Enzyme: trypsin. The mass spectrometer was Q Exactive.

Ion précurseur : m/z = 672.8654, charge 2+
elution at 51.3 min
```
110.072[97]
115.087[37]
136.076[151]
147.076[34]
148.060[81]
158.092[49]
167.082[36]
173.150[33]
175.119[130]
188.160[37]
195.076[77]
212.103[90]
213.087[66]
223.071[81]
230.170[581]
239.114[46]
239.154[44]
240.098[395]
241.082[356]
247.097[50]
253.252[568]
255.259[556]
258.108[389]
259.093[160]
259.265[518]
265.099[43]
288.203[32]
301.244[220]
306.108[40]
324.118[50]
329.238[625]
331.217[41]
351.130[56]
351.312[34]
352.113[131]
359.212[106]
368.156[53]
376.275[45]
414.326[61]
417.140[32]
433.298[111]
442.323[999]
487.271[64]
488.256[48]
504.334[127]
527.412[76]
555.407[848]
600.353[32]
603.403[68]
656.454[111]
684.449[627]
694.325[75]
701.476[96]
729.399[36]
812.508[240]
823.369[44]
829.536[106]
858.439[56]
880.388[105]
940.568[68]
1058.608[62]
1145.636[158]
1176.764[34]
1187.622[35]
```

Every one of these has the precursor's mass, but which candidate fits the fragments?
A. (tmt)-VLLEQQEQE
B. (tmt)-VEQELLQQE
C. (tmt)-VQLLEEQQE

Option A: (tmt)-VLLEQQEQE. b and y ions with a match: 7 for A, 2 for B and 3 for C.

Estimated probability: 0.99
Annotated peaks: 442.323 [b2], 555.407 [b3], 684.449 [b4], 329.238 [b1], 230.170 [tag ion], 258.108 [y2-H2O], 812.508 [b5], 301.244 [a1], 259.093 [y2-NH3], 656.454 [a4], 148.060 [y1], 527.412 [a3], 940.568 [b6], 414.326 [a2]